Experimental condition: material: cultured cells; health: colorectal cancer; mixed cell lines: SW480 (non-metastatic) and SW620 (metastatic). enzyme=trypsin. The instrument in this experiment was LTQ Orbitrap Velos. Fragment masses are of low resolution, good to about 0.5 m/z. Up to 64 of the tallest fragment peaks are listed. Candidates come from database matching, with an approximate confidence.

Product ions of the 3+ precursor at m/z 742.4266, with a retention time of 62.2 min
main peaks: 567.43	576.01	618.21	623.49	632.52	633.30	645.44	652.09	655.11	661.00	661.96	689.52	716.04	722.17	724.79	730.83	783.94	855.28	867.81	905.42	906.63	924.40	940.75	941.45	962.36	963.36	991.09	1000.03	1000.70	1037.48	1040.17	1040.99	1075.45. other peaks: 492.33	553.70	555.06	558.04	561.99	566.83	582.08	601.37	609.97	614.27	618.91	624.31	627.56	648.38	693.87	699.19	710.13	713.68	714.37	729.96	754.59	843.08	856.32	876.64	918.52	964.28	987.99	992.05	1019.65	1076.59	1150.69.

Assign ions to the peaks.
- y4, 492.33
- y8, 905.42
- y9 +G, 962.36
- y10 +L, 1075.45
- y12++ +TI, 645.44
- y18++, 1000.03
- b9, 1037.48
- b10 +I, 1150.69
- b10++, 576.01
- b11++ +L, 632.52
- b12++ +G, 661.00
- b13++ +G, 689.52
- b16++ +LNE, 867.81
- b17++ +F, 941.45
- b19++ +VV, 1040.17
- b8-H2O, 918.52
- y9 M+1, 963.36
- y10 M+1, 1076.59

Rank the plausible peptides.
{"LIESKHEVTILGGLNEFVVK": "99%"}